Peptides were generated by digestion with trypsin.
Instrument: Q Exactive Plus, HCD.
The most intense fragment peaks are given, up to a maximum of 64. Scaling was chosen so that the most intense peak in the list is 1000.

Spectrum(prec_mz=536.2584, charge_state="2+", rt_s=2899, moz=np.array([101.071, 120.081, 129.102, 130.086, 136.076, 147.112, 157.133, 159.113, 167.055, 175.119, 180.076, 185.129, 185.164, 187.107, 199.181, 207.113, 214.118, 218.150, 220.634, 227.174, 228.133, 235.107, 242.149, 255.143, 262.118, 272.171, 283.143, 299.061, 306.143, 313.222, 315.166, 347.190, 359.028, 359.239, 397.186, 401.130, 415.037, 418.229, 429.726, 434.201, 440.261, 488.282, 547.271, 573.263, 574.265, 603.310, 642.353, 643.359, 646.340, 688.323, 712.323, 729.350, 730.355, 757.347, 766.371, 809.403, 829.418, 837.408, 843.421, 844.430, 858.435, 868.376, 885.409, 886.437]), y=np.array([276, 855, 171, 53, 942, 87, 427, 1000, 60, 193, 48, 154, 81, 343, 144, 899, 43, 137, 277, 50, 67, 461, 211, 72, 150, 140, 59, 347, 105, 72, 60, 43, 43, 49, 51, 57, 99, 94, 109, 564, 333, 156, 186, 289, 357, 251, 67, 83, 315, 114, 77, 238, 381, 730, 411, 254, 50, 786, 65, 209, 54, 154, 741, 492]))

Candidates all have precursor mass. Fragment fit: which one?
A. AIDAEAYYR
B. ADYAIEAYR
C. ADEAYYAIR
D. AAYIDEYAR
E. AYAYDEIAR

E: AYAYDEIAR.

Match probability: 99%
What each peak is:
136.08  immonium Y
175.12  y1
207.11  a2
235.11  b2
306.14  b3
359.24  y3
488.28  y4
603.31  y5
766.37  y6
837.41  y7